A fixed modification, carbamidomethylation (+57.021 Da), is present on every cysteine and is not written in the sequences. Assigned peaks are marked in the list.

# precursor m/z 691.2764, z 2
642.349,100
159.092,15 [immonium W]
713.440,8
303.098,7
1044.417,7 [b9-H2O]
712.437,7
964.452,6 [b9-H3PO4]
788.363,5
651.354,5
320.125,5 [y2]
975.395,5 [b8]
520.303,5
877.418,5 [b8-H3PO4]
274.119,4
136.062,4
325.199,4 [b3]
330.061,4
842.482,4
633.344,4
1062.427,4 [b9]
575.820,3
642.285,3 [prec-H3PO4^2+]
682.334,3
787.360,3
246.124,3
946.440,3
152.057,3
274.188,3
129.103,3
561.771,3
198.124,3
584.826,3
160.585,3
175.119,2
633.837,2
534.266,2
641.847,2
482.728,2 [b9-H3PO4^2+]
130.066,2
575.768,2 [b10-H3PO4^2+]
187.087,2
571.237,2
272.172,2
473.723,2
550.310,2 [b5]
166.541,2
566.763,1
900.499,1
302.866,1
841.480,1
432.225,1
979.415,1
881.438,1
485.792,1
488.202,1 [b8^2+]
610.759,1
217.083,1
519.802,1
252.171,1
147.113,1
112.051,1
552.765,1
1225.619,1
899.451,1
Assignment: APRPQS[Phospho]EESWD
P(correct): 99%
Alternatives: none in contention
PTMs: phosphorylation on S6
Monoisotopic mass: 1380.5347 Da
Mass error: +2.5 ppm
Matched intensity: 20%
Bonds covered: 4 of 10
Protein's organism: Homo sapiens
Precursor neutral mass: 1380.538 Da
Termini: one end was not made by the enzyme
Order not fixed by the main ion series: A1-R3, P4-Q5, S6-E8, W10-D11

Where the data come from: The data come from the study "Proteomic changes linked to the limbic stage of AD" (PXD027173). This sample is of Homo sapiens origin. Postmortem brain regions affected in the limbic stage of Alzheimer's disease (Braak III-IV) were compared with control brains by global proteomics, acetylation stoichiometry and phosphoproteomics. The regions are total hippocampus, CA1, entorhinal cortex and perirhinal cortex. Only 7 runs are deposited here, all from Alzheimer's disease tissue, mostly phosphoproteome runs. Sample conditions: material: brain tissue, entorhinal cortex; clinical group: Alzheimer's disease (Braak stage III-IV); extract: Fe(III)-IMAC phosphopeptide enrichment. Digestion: trypsin. These are HCD spectra acquired on Q Exactive HF.